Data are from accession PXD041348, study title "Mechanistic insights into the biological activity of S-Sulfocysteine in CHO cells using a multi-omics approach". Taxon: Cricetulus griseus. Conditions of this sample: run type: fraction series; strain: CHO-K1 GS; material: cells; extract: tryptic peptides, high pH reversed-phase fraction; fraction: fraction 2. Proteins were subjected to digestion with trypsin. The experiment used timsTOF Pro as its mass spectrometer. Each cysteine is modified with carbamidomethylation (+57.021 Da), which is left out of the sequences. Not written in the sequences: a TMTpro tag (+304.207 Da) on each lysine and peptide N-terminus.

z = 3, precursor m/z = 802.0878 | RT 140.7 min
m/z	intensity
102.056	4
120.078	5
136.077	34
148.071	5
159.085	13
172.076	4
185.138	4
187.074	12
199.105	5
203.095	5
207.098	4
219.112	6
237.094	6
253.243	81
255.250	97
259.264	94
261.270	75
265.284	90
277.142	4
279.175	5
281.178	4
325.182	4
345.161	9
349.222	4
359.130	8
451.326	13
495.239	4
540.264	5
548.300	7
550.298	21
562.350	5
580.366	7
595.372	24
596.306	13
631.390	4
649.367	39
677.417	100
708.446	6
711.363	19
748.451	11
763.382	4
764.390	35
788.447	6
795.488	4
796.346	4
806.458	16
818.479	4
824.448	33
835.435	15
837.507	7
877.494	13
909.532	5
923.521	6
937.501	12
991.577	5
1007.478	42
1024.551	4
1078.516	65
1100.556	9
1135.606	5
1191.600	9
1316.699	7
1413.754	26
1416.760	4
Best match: NMVDAGDALIYMEPEK [99%]
Modifications: only the fixed ones
Monoisotopic mass: 2403.2311 Da
Bonds covered: 13 of 15
Observed mass: 2403.242 Da
Peaks accounted for:
* 677.417 = y3
* 1078.516 = b8
* 1007.478 = b7
* 649.367 = b3
* 764.390 = b4
* 136.077 = immonium Y
* 550.298 = b2
* 806.458 = y4
* 835.435 = b5
* 451.326 = y1
* 937.501 = y5
* 1191.600 = b9
* 1100.556 = y6
* 580.366 = y2
* 788.447 = y4-18
* 562.350 = y2-18
* 102.056 = immonium E